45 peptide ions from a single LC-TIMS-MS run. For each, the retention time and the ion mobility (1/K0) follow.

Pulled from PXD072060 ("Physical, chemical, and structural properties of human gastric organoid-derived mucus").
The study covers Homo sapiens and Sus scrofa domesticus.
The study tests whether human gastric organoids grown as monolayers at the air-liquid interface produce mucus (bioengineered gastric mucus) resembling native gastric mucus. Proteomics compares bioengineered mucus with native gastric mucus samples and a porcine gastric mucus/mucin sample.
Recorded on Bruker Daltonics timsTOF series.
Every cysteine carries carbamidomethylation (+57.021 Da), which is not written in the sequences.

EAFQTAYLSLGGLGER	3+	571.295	49.5	0.841
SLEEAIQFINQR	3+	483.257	46.9	0.746
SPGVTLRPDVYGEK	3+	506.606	27.1	0.765
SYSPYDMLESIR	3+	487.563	49.8	0.755
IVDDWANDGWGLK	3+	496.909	43.6	0.758
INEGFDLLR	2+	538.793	38.3	0.840
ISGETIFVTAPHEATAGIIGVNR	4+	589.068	49.3	0.837
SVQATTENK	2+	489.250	2.3	0.798
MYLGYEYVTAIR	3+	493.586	46.2	0.778
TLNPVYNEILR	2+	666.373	40.8	0.902
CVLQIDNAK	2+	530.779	21.2	0.849
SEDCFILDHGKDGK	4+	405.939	21.2	0.694
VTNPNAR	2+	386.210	2.1	0.736
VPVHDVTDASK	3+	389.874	11.0	0.721
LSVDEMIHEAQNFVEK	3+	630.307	65.6	0.822
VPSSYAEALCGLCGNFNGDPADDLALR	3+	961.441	58.1	0.968
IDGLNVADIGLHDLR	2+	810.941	49.3	1.082
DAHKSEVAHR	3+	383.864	1.8	0.690
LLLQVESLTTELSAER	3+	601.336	57.3	0.848
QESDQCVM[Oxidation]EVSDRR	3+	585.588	18.4	0.800
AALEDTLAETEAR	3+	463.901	28.6	0.743
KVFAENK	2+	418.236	3.1	0.759
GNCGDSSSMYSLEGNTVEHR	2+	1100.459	25.7	1.167
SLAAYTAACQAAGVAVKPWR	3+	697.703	46.2	0.950
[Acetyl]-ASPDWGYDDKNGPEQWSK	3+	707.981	36.1	0.857
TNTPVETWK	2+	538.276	19.0	0.808
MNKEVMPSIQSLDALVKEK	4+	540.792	51.8	0.829
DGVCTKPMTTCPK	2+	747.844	14.6	0.970
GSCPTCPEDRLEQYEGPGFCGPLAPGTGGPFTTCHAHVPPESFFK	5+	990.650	63.1	1.044
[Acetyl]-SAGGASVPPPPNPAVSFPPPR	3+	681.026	41.0	0.988
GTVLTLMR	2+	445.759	31.6	0.775
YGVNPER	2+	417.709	10.0	0.731
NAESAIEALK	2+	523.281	26.8	0.786
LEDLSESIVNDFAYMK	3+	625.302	58.8	0.852
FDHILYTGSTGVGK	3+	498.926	28.7	0.752
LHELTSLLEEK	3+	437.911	35.8	0.690
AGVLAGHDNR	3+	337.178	5.8	0.689
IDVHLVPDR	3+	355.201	26.7	0.722
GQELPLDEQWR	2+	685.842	34.6	0.894
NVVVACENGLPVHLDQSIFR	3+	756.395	52.7	0.870
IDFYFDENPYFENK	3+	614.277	51.6	0.779
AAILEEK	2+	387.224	11.1	0.739
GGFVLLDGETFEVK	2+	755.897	52.6	0.979
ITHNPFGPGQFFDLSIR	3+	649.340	59.8	0.821
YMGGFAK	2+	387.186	15.4	0.715